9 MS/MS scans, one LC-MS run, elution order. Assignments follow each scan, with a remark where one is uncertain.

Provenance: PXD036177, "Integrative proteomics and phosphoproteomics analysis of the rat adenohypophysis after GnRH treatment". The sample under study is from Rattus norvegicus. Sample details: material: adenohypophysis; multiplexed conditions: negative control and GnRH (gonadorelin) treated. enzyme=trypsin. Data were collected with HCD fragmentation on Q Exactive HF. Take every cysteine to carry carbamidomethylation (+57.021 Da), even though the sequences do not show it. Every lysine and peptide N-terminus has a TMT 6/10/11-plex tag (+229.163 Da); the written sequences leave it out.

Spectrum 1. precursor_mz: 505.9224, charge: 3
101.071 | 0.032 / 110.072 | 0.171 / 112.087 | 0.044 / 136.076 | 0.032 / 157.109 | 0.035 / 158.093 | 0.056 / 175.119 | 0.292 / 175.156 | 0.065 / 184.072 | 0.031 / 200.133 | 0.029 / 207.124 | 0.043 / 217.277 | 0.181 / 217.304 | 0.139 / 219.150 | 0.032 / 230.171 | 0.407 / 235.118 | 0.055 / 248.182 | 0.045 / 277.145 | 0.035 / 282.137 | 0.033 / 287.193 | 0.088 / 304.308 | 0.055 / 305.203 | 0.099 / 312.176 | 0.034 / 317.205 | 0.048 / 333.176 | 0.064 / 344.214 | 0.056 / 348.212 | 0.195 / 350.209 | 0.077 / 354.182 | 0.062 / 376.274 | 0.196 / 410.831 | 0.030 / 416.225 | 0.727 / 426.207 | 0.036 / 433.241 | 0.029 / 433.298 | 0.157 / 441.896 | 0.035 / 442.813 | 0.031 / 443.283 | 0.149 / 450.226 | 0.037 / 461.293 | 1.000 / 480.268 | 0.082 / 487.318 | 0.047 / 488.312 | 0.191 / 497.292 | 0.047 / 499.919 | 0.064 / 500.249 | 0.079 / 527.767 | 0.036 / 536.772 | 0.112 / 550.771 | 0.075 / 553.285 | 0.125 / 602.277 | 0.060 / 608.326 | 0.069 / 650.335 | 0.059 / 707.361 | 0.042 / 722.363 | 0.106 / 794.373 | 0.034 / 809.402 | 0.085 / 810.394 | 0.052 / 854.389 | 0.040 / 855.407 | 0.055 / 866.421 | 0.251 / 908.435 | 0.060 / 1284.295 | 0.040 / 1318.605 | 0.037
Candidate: SYQGGSGPHPSGR (99%)
PTMs: only the fixed ones | Molecular formula: C61[13C]4H99N20[15N]O21 | Share of listed intensity explained: 45%
Peak labels: {"y1+ +R": 175.119, "y4+ +PSG": 416.225, "y5+ +H": 553.285, "y5++": 277.145, "y6+ +P": 650.335, "y7+ +G": 707.361, "y7++": 354.182, "y9++ +GS": 426.207, "y10+ +G": 908.435, "b1+ +S": 317.205, "b2+ +Y": 480.268, "b3+ +Q": 608.326, "b5+ +GG": 722.363, "b6+ +S": 809.402, "b7+ +G": 866.421, "b9++ +PH": 550.771, "y1-H2O+": 157.109, "y1-NH3+": 158.093, "precursor-H2O+++": 499.919, "precursor-NH3+++": 500.249, "immonium Q": 101.071, "immonium H": 110.072, "immonium R-NH3": 112.087, "immonium Y": 136.076, "tag ion": 230.171}

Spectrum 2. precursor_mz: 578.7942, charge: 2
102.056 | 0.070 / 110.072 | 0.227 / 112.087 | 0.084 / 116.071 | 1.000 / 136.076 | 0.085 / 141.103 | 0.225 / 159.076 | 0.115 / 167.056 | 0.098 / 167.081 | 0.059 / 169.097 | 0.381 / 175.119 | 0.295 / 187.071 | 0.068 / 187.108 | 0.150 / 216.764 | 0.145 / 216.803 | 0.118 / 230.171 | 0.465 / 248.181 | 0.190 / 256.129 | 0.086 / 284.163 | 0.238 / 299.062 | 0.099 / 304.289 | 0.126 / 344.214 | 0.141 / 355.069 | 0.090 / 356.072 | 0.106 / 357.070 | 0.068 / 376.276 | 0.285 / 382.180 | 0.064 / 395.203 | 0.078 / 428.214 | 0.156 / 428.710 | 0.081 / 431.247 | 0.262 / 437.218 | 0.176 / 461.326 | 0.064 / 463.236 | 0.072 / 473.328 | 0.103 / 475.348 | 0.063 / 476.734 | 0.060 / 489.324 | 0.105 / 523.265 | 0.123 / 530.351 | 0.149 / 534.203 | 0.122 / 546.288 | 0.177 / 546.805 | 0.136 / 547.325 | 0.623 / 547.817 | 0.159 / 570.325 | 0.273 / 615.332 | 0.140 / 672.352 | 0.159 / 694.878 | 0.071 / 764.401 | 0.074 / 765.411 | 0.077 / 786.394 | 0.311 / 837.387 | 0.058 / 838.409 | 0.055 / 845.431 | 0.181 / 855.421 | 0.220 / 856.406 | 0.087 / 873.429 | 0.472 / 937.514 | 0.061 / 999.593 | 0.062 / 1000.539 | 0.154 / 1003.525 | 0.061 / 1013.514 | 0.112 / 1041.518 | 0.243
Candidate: NSPSGNSPAP (99%)
PTMs: only the fixed ones | Molecular formula: C45[13C]4H78N13[15N]O18 | Share of listed intensity explained: 43%
Peak labels: {"y1+ +P": 116.071, "y2+ +A": 187.108, "y3+ +P": 284.163, "b1+ +N": 344.214, "b2+ +S": 431.247, "b4+ +PS": 615.332, "b5+ +G": 672.352, "b6+ +N": 786.394, "b7+ +S": 873.429, "b9+ +PA": 1041.518, "y2-H2O+": 169.097, "b7-H2O+": 855.421, "b7-NH3+": 856.406, "a7+": 845.431, "SPA internal": 256.129, "tag ion": 230.171}

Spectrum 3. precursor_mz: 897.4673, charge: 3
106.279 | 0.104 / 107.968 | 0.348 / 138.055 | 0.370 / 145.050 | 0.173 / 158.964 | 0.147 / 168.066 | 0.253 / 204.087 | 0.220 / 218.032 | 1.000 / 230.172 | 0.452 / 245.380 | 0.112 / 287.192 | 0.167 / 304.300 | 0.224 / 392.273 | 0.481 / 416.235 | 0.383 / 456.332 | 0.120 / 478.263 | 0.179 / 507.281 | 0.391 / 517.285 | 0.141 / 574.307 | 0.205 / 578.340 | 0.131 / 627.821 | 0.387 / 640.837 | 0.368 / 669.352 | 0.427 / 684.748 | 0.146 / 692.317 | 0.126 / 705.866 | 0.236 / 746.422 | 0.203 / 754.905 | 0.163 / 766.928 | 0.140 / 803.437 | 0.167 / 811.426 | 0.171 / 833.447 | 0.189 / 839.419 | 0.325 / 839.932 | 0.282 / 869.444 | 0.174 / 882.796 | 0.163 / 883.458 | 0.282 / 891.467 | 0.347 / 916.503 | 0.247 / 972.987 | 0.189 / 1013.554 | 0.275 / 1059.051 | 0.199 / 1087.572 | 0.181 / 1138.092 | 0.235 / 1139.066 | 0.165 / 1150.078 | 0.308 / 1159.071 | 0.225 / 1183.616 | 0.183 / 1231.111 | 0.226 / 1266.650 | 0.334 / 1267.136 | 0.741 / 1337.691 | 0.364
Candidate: GETGPAGRP[+15.9949]GEVGPP[+15.9949]GPP[+15.9949]GP[+15.9949]AGEK (70%)
Peak labels: {"y5+": 746.422, "y6+ +G": 803.437, "y7+ +P[+15.9949]": 916.503, "y8+ +P": 1013.554, "y8++": 507.281, "y10+ +P[+15.9949]G": 1183.616, "y11++ +P": 640.837, "y12+ +G": 1337.691, "y12++": 669.352, "y20++": 1059.051, "y21++ +G": 1087.572, "y22++ +T": 1138.092, "b1+ +G": 287.192, "b2+ +E": 416.235, "b3+ +T": 517.285, "b4+ +G": 574.307, "b8++": 478.263, "b11++ +P[+15.9949]GE": 627.821, "b13++ +VG": 705.866, "b16++ +PP[+15.9949]G": 839.419, "b19++ +PP[+15.9949]G": 972.987, "precursor-H2O+++": 891.467, "tag ion": 230.172}

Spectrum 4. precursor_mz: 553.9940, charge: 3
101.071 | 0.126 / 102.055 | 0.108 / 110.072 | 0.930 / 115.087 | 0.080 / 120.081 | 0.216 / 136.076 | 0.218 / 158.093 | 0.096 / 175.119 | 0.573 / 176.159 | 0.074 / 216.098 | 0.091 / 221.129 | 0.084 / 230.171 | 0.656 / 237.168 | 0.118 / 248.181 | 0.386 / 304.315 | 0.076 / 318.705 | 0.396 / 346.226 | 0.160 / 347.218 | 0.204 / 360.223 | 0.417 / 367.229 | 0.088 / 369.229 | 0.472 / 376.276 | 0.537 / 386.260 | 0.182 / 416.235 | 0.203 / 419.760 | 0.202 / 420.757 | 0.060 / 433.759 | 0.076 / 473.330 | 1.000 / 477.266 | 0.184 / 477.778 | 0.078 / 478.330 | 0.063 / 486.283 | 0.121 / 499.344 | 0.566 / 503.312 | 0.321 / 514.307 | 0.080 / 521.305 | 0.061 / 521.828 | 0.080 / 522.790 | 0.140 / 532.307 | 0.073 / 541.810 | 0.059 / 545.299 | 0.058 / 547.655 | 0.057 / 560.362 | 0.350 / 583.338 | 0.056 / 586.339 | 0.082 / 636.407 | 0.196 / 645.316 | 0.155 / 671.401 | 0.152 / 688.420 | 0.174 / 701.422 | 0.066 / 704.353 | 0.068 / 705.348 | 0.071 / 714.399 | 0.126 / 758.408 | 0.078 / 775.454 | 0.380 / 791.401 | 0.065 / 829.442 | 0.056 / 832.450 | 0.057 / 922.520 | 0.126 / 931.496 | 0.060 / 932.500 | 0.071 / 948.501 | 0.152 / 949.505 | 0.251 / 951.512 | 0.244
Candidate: GVLHTFSQSPK as its M+1 isotope (99%)
PTMs: only the fixed ones | Molecular formula: C70[13C]8H125N17[15N]2O20 | Share of listed intensity explained: 56%
Peak labels: {"y1+ +K": 376.276, "y2+ +P": 473.330, "y2++": 237.168, "y3+ +S": 560.362, "y4+ +Q": 688.420, "y5+ +S": 775.454, "y6+ +F": 922.520, "b2+ +GV": 386.260, "b3+ +L": 499.344, "b4+ +H": 636.407, "b4++": 318.705, "b5++ +T": 369.229, "b7++ +FS": 486.283, "b5-H2O++": 360.223, "b6-H2O++": 433.759, "precursor-H2O+++": 547.655, "SQ internal": 216.098, "immonium Q": 101.071, "immonium H": 110.072, "immonium F": 120.081, "tag ion": 230.171}

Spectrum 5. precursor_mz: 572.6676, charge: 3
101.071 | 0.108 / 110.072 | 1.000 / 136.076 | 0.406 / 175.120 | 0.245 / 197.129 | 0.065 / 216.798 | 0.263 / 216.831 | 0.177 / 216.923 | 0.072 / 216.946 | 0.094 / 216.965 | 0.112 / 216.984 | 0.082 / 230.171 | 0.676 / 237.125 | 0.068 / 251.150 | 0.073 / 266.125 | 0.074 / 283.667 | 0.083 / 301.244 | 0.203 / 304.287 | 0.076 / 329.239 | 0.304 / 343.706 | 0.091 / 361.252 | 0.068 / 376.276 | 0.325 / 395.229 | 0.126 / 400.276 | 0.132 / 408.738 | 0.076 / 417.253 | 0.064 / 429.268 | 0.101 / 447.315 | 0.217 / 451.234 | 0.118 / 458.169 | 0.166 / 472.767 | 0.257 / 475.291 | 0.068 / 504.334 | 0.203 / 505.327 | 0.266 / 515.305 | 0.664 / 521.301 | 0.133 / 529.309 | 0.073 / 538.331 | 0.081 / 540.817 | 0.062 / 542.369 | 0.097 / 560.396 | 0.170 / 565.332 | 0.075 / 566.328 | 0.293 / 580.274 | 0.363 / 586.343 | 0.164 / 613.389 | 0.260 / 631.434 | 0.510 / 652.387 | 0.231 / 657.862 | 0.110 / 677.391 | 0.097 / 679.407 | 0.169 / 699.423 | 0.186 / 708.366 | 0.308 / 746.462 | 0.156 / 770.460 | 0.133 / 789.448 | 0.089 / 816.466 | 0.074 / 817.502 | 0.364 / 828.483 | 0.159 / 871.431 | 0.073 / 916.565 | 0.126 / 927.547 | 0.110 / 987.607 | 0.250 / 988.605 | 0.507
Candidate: ITNQAAVHFEK (65%)
Peak labels: {"y1+ +K": 376.276, "y2+ +E": 505.327, "y3+ +F": 652.387, "y4+ +H": 789.448, "y4++": 395.229, "b6+": 828.483, "b7+ +V": 927.547, "immonium Q": 101.071, "immonium H": 110.072, "tag ion": 230.171}

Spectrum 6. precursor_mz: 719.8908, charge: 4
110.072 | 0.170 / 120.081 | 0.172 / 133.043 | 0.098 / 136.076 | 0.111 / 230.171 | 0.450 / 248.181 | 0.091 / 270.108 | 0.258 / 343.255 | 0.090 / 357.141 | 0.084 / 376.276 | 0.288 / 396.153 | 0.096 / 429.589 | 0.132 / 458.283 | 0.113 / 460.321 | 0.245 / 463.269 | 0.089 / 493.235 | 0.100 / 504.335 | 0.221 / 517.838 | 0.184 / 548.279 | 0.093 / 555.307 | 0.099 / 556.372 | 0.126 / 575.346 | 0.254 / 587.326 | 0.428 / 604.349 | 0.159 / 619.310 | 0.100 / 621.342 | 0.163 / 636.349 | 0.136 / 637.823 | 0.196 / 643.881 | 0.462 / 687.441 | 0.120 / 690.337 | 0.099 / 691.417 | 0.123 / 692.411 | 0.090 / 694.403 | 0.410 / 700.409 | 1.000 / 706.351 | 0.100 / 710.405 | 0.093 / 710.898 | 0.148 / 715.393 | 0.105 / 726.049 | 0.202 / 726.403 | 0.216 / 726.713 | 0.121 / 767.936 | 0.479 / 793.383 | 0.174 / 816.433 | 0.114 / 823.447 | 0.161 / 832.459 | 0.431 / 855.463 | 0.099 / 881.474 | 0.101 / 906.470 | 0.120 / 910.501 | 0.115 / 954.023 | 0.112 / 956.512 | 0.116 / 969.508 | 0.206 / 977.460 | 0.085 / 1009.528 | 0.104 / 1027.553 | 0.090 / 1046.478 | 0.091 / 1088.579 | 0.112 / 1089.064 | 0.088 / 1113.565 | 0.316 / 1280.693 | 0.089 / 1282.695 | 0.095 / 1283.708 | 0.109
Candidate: VEELPGDSGVEFTHDDSVKK as its M+1 isotope (99%)
PTMs: only the fixed ones | Molecular formula: C118[13C]12H206N27[15N]3O42 | Share of listed intensity explained: 62%
Peak labels: {"y1+ +K": 376.276, "y4++ +SVK": 460.321, "y5++ +D": 517.838, "y6++ +D": 575.346, "y7++ +H": 643.881, "y7+++": 429.589, "y8++ +T": 694.403, "y8+++": 463.269, "y9++ +F": 767.936, "y10++ +E": 832.459, "y10+++": 555.307, "y12++ +GV": 910.501, "y13++ +S": 954.023, "y13+++": 636.349, "y16++ +PGD": 1088.579, "y16+++": 726.049, "b2+ +VE": 458.283, "b3+ +E": 587.326, "b4+ +L": 700.409, "b7+ +PGD": 969.508, "b9+ +SG": 1113.565, "y10-H2O++": 823.447, "PGD internal": 270.108, "PGDS internal": 357.141, "immonium H": 110.072, "immonium F": 120.081, "tag ion": 230.171}

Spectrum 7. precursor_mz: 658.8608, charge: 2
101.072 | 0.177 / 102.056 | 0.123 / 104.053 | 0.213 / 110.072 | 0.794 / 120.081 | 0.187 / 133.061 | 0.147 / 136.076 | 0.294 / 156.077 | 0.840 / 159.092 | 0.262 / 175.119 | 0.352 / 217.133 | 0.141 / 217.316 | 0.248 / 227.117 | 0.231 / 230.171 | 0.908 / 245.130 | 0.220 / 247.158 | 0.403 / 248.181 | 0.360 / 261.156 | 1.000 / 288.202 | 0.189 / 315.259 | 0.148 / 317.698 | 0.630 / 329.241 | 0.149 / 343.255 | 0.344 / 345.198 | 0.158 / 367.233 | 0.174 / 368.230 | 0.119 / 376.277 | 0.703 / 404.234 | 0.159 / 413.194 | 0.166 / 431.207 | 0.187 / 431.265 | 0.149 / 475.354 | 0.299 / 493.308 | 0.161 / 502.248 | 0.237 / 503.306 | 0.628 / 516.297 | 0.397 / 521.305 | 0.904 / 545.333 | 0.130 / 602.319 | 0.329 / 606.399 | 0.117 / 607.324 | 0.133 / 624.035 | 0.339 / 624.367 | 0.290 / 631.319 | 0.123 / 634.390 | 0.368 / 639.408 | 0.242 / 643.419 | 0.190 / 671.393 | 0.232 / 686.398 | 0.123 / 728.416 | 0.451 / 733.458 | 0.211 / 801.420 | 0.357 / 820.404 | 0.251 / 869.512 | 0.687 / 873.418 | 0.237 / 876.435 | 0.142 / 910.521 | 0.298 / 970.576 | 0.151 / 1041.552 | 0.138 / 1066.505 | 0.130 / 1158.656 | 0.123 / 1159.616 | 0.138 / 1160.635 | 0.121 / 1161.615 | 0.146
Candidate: VELDN[+0.9840]MPLR (70%)
Peak labels: {"y1+ +R": 175.119, "y2+ +L": 288.202, "y4+ +MP": 516.297, "y5+ +N[+0.9840]": 631.319, "b1+ +V": 329.241, "b4+ +ELD": 686.398, "b5+ +N[+0.9840]": 801.420, "y3-NH3+": 368.230, "immonium E": 102.056, "immonium M": 104.053, "tag ion": 230.171}

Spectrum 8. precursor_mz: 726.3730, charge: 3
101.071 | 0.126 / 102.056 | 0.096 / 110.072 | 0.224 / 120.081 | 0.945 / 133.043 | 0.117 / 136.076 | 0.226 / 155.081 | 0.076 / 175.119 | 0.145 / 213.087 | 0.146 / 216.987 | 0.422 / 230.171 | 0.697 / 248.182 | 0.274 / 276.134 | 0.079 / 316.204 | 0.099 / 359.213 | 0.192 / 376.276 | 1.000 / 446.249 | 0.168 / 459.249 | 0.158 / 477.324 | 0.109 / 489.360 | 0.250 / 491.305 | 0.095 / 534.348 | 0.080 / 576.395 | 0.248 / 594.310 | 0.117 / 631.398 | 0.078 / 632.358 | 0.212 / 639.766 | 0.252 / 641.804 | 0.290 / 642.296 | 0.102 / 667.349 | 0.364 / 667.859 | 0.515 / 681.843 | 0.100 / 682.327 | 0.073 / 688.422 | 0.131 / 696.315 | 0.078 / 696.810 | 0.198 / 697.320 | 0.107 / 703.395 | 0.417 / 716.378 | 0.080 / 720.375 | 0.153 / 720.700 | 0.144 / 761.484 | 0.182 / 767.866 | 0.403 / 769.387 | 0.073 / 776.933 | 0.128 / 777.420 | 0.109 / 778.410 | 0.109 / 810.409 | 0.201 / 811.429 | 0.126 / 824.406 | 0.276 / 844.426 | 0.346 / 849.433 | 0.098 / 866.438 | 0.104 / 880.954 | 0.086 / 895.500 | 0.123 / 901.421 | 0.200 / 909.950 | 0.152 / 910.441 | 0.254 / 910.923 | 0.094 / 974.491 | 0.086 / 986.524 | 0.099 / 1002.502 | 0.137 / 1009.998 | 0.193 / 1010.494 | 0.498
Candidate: ESPVSDLTSDLYQDK with a sodium ion in place of a proton (+21.982 Da) (unlocalised) (40%)
Peak labels: {"y1+ +K": 376.276, "y2+ +D": 491.305, "y5+ +LYQ": 895.500, "y9++": 667.349, "y13++": 866.438, "y14++ +S": 909.950, "b1+ +E": 359.213, "b2+ +S": 446.249, "b6+": 844.426, "precursor-H2O+++": 720.375, "precursor-NH3+++": 720.700, "immonium Q": 101.071, "immonium E": 102.056, "immonium Y": 136.076, "tag ion": 230.171}

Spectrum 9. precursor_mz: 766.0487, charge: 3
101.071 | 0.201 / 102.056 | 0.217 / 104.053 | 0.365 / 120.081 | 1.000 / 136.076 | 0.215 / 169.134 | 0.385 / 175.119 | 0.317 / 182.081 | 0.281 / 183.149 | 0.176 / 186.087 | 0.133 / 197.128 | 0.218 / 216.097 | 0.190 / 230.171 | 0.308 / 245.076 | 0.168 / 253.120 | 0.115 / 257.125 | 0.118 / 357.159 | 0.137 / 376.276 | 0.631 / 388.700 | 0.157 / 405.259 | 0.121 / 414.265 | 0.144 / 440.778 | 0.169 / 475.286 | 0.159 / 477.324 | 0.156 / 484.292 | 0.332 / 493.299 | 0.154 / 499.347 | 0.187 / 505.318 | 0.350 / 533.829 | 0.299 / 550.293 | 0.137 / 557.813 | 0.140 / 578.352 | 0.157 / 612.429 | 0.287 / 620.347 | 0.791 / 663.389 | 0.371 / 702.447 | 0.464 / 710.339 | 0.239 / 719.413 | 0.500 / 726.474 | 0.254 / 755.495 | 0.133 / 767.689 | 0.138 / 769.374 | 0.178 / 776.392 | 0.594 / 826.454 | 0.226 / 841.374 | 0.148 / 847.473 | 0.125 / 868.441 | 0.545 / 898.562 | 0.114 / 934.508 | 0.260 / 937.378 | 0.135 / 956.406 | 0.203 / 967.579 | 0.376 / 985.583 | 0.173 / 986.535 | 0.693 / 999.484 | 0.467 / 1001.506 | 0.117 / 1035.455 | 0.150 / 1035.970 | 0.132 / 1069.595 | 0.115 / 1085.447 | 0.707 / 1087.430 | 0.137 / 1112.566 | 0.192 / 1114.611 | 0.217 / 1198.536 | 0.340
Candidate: YMADM[+15.9949]NELFSQVDEK as its M+2 isotope (95%)
PTMs: oxidation on M5 | Molecular formula: C94[13C]8H158N20[15N]2O33S2 | Share of listed intensity explained: 30%
Peak labels: {"y1+ +K": 376.276, "y2+ +E": 505.318, "y3+ +D": 620.347, "y4+ +V": 719.413, "y5+ +Q": 847.473, "y6+ +S": 934.508, "b4+": 710.339, "immonium Q": 101.071, "immonium E": 102.056, "immonium M": 104.053, "immonium F": 120.081, "immonium Y": 136.076, "tag ion": 230.171}